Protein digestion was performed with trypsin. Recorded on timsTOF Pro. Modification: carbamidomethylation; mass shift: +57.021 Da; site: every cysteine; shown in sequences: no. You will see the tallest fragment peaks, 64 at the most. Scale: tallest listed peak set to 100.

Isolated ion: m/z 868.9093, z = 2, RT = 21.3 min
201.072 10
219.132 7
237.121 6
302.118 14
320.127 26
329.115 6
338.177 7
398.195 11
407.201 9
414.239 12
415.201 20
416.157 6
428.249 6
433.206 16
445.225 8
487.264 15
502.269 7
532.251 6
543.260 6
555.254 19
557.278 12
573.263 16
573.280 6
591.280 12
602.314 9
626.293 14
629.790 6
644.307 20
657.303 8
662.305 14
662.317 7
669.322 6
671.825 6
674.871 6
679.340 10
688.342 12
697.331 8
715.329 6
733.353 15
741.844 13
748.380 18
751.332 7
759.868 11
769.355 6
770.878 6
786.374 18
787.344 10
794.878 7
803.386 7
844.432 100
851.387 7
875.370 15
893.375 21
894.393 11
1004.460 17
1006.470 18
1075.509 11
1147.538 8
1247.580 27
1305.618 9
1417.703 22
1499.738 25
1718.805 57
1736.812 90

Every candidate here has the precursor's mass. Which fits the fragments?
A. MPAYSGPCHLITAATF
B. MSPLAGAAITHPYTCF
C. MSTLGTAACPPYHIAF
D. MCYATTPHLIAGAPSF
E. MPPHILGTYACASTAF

Final answer: C, MSTLGTAACPPYHIAF. Totals of matched b and y ions: 3 for A, 5 for B, 16 for C, 2 for D and 4 for E.

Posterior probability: 99%
Peak annotations:
201.072 b2-H2O
237.121 y2
302.118 b3-H2O
320.127 b3
415.201 b4-H2O
433.206 b4
487.264 y4
573.263 b6-H2O
591.280 b6
644.307 b7-H2O
662.317 b7
733.353 b8
741.844 b14-H2O++
759.868 y14++
786.374 b15++
803.386 y15++
844.432 y7
875.370 b9-H2O
893.375 b9
1004.460 y8
1075.509 y9
1247.580 y11
1417.703 y13
1736.812 precursor